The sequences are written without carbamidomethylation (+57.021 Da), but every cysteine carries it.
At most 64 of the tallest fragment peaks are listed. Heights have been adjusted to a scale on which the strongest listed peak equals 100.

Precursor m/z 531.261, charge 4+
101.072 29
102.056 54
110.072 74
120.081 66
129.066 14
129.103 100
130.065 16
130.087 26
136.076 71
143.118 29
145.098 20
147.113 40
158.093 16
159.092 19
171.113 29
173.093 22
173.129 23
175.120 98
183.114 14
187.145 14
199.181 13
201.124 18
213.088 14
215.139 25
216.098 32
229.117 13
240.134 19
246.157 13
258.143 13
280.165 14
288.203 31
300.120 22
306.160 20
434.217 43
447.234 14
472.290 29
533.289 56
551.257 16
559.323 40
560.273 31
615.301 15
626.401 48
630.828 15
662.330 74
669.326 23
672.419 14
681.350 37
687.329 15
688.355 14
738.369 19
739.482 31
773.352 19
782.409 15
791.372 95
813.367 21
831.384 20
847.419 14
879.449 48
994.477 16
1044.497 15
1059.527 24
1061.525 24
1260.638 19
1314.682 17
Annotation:
y1 147.113
y3 447.234
y5 681.350
y6 782.409
y7 879.449
y8 994.477
b5 615.301
b7 831.384
y1-H2O 129.103
y1-NH3 130.087
b7-H2O 813.367
int. PSD 300.120
immonium E 102.056
immonium H 110.072
immonium Y 136.076
Top candidate: (fo)-STIERDTLPSDPTPHHYK - speculative
Observed mass: 2121.015 Da

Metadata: Biological source: Trypanosoma brucei. Sample details: material: cells; time: bloodstream form. The protein sample was treated with trypsin for digestion. The instrument was Q Exactive. These are deconvoluted peaks, so an ion of higher charge, the precursor included, can appear at its 1+ m/z.